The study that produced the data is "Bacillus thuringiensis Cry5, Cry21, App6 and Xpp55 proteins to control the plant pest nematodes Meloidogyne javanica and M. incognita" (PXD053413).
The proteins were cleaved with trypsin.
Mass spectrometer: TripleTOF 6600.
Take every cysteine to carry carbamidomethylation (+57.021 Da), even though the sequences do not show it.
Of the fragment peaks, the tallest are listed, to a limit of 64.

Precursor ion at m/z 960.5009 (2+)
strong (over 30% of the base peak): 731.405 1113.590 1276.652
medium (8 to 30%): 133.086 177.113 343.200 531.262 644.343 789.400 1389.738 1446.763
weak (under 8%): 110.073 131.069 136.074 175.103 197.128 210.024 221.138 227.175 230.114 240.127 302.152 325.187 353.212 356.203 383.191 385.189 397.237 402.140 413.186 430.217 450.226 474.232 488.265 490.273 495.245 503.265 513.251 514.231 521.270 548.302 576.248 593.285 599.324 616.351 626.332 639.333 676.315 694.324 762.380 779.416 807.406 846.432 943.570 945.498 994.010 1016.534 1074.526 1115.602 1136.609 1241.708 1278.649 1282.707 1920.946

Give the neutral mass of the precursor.
In daltons, 1918.987, from (m/z − 1.00728) × 2.

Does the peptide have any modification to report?
No, nothing to report.

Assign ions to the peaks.
* 450.226 = y4
* 521.270 = y5
* 731.405 = y7
* 846.432 = y8
* 945.498 = y9
* 1016.534 = y10
* 1113.590 = y11
* 1276.652 = y12
* 1389.738 = y13
* 1446.763 = y14
* 789.400 = y15^2+
* 343.200 = b3
* 474.232 = b4
* 531.262 = b5
* 644.343 = b6
* 807.406 = b7
* 503.265 = y5-H2O
* 616.351 = y6-H2O
* 548.302 = y11-H2O^2+
* 197.128 = b2-H2O
* 325.187 = b3-H2O
* 513.251 = b5-H2O
* 514.231 = b5-NH3
* 626.332 = b6-H2O
* 779.416 = a7
* 230.114 = internal TQ
* 302.152 = internal MGI
* 383.191 = internal PAVD
* 136.074 = immonium Y

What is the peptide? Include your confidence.
LTQMGIYPAVDPLASTSR
Estimated probability: 0.99

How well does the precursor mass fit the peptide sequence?
Since the calculated m/z is 960.4984, the error works out to +2.6 ppm.

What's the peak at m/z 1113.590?
m/z 1113.590 is assigned as y11, that is, the last 11 residues (PAVDPLASTSR), charge 1+.

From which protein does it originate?
ATP synthase subunit beta (atpD, Q6HAY0), residues 333 to 350.